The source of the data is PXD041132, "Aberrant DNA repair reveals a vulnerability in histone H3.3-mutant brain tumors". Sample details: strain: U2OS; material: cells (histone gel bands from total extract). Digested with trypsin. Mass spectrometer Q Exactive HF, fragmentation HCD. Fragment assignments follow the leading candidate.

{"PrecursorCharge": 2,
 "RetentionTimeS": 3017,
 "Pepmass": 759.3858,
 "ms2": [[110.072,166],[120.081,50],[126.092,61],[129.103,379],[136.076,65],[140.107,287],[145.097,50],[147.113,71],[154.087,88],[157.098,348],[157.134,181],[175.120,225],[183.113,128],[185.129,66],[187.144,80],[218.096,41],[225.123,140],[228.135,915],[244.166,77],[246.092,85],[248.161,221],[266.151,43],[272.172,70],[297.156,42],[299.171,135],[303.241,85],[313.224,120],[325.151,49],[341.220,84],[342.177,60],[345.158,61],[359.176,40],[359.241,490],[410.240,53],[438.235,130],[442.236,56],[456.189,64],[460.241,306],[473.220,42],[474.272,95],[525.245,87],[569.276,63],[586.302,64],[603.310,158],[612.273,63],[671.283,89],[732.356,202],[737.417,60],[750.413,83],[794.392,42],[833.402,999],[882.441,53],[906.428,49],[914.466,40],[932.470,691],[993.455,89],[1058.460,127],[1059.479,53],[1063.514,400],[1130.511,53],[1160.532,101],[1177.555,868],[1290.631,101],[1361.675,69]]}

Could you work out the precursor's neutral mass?
1516.757 Da, obtained as 2 × (m/z − 1.00728).

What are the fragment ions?
y1 +R (175.120), y2 +K(prop) (359.241), y3 +D (474.272), y4 +E (603.310), y5 +E (732.356), y6 +T (833.402), y7 +V (932.470), y8 +M (1063.514), y9 +N (1177.555), y10 +I (1290.631), y11 +A (1361.675), b2 +GV (157.098), b3 +A (228.135), b4 +I (341.220), b6 +NM (586.302), y7-H2O (914.466), y9-NH3 (1160.532), b5-NH3 (438.235), b6-NH3 (569.276), a2 (129.103), a4 (313.224), internal AI-CO (157.134), internal AI (185.129), internal NM-CO (218.096), internal NM (246.092), internal AIN (299.171), internal NMV (345.158), internal INM (359.176)

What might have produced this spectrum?
GVAINMVTEEDK(prop)R - fairly high, 90%

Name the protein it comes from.
Eukaryotic initiation factor 4A-I (EIF4A1, P60842), residues 370 to 382.

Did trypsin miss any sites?
None.

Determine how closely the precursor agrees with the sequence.
The calculated m/z is 759.3850, so the error is +1.0 ppm.